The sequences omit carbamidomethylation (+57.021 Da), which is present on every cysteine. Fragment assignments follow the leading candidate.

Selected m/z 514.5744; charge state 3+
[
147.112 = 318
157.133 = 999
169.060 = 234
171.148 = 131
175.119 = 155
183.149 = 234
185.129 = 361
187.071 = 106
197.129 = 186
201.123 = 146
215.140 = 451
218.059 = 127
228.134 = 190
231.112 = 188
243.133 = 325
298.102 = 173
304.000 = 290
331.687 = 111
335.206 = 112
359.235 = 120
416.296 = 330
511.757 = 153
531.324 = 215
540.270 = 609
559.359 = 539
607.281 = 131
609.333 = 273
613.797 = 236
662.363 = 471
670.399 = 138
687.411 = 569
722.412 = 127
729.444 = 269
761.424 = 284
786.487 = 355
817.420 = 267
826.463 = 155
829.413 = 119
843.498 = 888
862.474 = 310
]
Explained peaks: 147.112 (y1); 169.060 (b2-H2O); 187.071 (b2); 298.102 (b3-H2O); 331.687 (y5 2+); 416.296 (y3); 511.757 (y8 2+); 531.324 (y4); 540.270 (y9 2+); 613.797 (y10 2+); 662.363 (y5); 761.424 (y6); 862.474 (y7)
Candidate: EGEFGCTVMDLRK
Chance of being right: 99%
Other candidates: nothing close
PTMs: only the fixed ones
Formula: C64H104N18O22S2
Theoretical neutral mass: 1540.7014 Da
Intensity explained: 31%
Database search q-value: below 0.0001
Source protein: Plasma membrane calcium-transporting ATPase 4 (ATP2B4, D3K0R6)
Location: 19-31
Species: Bos taurus

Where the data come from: The sample derives from Bos taurus. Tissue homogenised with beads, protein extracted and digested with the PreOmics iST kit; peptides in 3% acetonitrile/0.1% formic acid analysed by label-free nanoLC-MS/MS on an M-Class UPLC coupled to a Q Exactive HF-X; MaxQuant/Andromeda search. The sample: material: hypothalamic arcuate nucleus. Digest: trypsin. The experiment used HCD for fragmentation.